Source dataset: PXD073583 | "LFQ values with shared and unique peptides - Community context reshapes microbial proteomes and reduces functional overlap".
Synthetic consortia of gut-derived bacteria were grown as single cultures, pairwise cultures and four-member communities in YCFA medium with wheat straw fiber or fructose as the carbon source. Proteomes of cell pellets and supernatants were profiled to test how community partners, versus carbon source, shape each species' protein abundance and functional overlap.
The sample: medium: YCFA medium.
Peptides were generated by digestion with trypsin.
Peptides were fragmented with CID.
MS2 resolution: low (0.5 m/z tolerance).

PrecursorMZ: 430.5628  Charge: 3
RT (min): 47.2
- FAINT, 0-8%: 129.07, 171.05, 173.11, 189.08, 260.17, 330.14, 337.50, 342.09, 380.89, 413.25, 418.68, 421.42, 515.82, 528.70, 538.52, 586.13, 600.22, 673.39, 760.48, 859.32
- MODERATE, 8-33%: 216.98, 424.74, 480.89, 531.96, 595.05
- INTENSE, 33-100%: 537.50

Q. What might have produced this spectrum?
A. TDITVSFHELK
Confidence in the match: near certain
Could also be: none close

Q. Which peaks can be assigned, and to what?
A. [(189.08, "a2"), (216.98, "b2"), (260.17, "y2"), (330.14, "b3"), (380.89, "y6++"), (413.25, "b4-H2O"), (421.42, "y7-H2O++"), (424.74, "precursor-H2O+++"), (480.89, "y8++"), (515.82, "b9++"), (537.50, "y9++"), (595.05, "y10++"), (673.39, "y5"), (760.48, "y6")]

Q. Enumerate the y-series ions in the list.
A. y2, y5, y6, y8, y9 and y10.